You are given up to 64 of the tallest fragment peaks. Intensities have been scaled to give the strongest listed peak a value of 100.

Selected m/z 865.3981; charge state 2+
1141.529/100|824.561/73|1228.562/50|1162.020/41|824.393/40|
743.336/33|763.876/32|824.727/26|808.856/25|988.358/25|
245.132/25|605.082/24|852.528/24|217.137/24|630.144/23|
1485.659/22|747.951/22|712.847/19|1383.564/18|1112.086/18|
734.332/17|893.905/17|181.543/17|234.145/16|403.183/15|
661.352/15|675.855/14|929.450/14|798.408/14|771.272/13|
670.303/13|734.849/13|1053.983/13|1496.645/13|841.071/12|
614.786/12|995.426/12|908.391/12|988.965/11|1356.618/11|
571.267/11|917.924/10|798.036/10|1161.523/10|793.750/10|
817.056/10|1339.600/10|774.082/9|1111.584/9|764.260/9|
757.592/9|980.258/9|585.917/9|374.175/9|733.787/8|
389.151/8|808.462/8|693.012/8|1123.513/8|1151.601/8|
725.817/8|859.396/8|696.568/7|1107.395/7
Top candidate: IMEQSPDMHNAEISK
Assignment confidence: firm
Competing matches: nothing close
Formula: C71H116N20O26S2; Monoisotopic mass: 1728.7811 Da; Bond coverage: 10 of 14; Measured neutral mass: 1728.782 Da; Residues the ladder does not order: P6-D7, N10-E12, S14-K15
Ion assignments:
* 217.14 = a2
* 234.15 = y2
* 245.13 = b2
* 374.18 = b3
* 389.15 = int MEQ
* 571.27 = y10(2+)
* 614.79 = y11(2+)
* 661.35 = y6
* 670.30 = y12-NH3(2+)
* 734.33 = y13-H2O(2+)
* 743.34 = y13(2+)
* 798.41 = y7
* 808.86 = y14(2+)
* 929.45 = y8
* 1123.51 = y10-H2O
* 1141.53 = y10
* 1228.56 = y11
* 1339.60 = y12-NH3
* 1356.62 = y12
* 1383.56 = b12
* 1485.66 = y13
* 1496.65 = b13

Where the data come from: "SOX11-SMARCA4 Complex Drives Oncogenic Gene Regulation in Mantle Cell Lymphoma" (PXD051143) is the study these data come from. Sample organism: Homo sapiens. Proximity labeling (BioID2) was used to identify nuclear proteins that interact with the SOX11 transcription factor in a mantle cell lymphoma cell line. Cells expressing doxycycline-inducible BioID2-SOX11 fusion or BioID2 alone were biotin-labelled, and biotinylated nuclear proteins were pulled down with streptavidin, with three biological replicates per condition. The proteins had been digested by trypsin. Instrument = Orbitrap Fusion Lumos; fragmentation = HCD.